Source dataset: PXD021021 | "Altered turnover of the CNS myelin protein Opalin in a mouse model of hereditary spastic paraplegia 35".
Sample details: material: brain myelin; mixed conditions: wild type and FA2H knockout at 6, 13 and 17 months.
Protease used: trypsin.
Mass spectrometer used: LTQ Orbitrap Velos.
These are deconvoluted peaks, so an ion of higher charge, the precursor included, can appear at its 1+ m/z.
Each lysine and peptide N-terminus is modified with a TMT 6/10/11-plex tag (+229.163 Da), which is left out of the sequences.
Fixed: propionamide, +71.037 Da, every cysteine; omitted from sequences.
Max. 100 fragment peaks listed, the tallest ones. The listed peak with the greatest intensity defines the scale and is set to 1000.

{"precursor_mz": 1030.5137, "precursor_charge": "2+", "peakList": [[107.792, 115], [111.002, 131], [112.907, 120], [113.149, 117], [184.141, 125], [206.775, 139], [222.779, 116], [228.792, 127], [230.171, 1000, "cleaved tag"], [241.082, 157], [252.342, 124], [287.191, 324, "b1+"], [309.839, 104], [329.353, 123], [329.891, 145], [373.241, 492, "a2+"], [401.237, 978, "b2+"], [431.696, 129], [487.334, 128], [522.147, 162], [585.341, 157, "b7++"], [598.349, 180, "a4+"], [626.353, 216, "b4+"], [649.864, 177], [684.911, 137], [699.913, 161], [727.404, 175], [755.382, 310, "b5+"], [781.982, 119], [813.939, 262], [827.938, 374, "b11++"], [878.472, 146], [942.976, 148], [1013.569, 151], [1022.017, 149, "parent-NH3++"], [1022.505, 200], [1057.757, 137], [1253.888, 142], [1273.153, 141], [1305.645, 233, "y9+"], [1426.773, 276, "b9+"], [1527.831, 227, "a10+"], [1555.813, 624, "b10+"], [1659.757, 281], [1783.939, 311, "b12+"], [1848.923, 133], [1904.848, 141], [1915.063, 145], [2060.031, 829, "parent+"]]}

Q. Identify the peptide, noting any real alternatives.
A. GNPQEGKQEEVEEE - confident

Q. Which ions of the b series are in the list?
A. b1, b2, b4, b5, b7, b9, b10, b11 and b12.

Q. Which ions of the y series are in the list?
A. y9.

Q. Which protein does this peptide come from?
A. Choline transporter-like protein (Slc44a2, A0A1L1SU40), residues 157 to 170.